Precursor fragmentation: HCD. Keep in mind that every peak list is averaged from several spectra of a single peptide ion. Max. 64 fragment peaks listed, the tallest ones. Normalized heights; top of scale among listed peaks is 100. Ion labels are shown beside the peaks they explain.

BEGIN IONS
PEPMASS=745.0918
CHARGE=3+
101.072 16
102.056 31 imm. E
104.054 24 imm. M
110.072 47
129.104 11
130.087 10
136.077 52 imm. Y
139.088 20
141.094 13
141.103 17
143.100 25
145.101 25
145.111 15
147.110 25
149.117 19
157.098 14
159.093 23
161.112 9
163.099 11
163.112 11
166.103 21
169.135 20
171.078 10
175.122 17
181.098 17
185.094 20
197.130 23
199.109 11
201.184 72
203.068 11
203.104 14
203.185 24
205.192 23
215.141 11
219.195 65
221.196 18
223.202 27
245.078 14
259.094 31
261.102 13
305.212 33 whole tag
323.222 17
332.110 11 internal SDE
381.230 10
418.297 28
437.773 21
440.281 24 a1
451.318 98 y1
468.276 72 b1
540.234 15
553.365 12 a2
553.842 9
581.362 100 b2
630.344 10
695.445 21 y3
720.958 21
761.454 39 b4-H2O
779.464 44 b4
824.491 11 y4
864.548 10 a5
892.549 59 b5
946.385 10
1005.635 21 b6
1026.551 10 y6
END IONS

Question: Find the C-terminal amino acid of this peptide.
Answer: K, that is, lysine.

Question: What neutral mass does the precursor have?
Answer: 2232.254 Da. Working: subtract the proton mass 1.00728 from the m/z, then multiply by 3.

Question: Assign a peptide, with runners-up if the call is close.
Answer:
1) (itraq8)-YLPTLITTSDELMK(itraq8) | near certain

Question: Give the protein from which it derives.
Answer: N-acetylglucosamine-6-phosphate deacetylase (nagA, P0AF18), residues 95 to 108.

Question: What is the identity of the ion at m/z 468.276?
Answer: The peak at m/z 468.276 is assigned to b1, which represents the first residue (Y), charge 1+.

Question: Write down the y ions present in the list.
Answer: y1, y3, y4 and y6.

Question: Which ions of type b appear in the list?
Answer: b1, b2, b4, b5 and b6.